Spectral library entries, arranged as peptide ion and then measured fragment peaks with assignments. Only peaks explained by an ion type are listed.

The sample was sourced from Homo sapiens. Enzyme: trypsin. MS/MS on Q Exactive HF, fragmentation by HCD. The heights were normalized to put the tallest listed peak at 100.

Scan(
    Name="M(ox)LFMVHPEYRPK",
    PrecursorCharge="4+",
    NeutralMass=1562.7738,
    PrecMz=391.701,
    mass_to_charge=np.array([120.081, 129.102, 130.086, 136.076, 147.113, 233.133, 237.135, 261.128, 368.176, 395.217, 463.746, 563.329, 578.801, 692.372, 789.425]),
    intensity=np.array([100, 33, 13, 28, 29, 10, 10, 8, 9, 21, 12, 18, 7, 14, 38]),
    label=["imm(F)", "y1-H2O", "y1-NH3", "imm(Y)", "y1", "a2", "internal VH", "b2", "internal MVH", "y6++", "y7++", "y4", "y9++", "y5", "y6"]
)
Probability correct: 95%

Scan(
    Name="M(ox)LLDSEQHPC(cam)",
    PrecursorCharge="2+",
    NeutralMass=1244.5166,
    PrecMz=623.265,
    mass_to_charge=np.array([179.049, 197.129, 233.132, 261.127, 276.101, 310.212, 374.211, 413.159, 482.200, 757.292, 872.319, 985.402]),
    intensity=np.array([9, 16, 100, 32, 52, 8, 25, 13, 8, 17, 32, 34]),
    label=["y1", "b2-CH4SO", "a2", "b2", "y2", "b3-CH4SO", "b3", "y3", "internal SEQH", "y6", "y7", "y8"]
)
Probability correct: 99%

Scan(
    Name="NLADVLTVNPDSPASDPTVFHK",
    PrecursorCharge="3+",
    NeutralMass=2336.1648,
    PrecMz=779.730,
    mass_to_charge=np.array([120.081, 129.102, 173.128, 183.113, 200.139, 201.124, 211.108, 213.087, 215.103, 215.139, 228.134, 284.172, 286.140, 299.171, 300.119, 315.166, 371.155, 414.198, 431.240, 513.266, 549.782, 699.338, 728.408, 930.468, 1001.506, 1098.558, 1185.590, 1397.670, 1511.710]),
    intensity=np.array([13, 7, 8, 18, 100, 10, 7, 14, 8, 7, 51, 11, 12, 17, 12, 9, 7, 22, 13, 8, 10, 14, 54, 12, 7, 34, 18, 37, 14]),
    label=["imm(F)", "y1-H2O", "internal TV-CO", "internal TV-H2O", "a2", "internal TV", "b2-NH3", "internal PD", "internal DV", "internal LT", "b2", "y2", "internal ADV", "b3", "internal PDS", "internal TVN", "internal DSPA", "b4", "y3", "b5", "y10++", "y13++", "y6", "y8", "y9", "y10", "y11", "y13", "y14"]
)
Probability correct: 99%

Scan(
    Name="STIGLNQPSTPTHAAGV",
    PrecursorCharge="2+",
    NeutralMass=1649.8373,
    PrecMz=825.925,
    mass_to_charge=np.array([161.092, 171.077, 171.113, 189.087, 226.119, 243.108, 284.161, 285.157, 341.182, 359.193, 407.204, 413.215, 478.241, 621.302, 652.341, 697.359, 714.378, 753.391, 919.461, 937.473, 1047.521, 1048.510, 1179.577, 1292.662, 1349.688]),
    intensity=np.array([7, 7, 14, 14, 10, 12, 19, 7, 16, 33, 11, 11, 11, 8, 44, 7, 13, 8, 8, 100, 11, 24, 19, 7, 16]),
    label=["a2", "b2-H2O", "internal IG", "b2", "internal QP", "internal NQ", "b3-H2O", "internal GLN", "b4-H2O", "b4", "internal PTHA", "internal GLNQ", "internal PTHAA", "internal PSTPTH", "y7", "b7-NH3", "b7", "y8", "y10-H2O", "y10", "y11-H2O", "y11-NH3", "y12", "y13", "y14"]
)
Probability correct: 99%

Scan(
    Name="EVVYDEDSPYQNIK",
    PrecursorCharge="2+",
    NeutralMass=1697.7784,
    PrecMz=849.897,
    mass_to_charge=np.array([129.102, 130.086, 136.075, 147.113, 201.123, 211.108, 229.118, 235.144, 263.139, 279.098, 310.176, 328.186, 374.239, 378.167, 389.181, 485.271, 502.297, 503.224, 745.388, 762.412, 964.473, 1093.514, 1208.541, 1371.605, 1470.674, 1471.675]),
    intensity=np.array([17, 10, 72, 20, 90, 15, 100, 27, 11, 13, 16, 22, 23, 13, 10, 8, 12, 11, 9, 41, 19, 22, 44, 58, 10, 11]),
    label=["y1-H2O", "y1-NH3", "imm(Y)", "y1", "a2", "b2-H2O", "b2", "internal VY-CO", "internal VY", "internal YD", "b3-H2O", "b3", "y3", "internal VYD", "internal PYQ", "y4-NH3", "y4", "internal PYQN", "y6-NH3", "y6", "y8", "y9", "y10", "y11", "y12", "y12 13C"]
)
Probability correct: 99%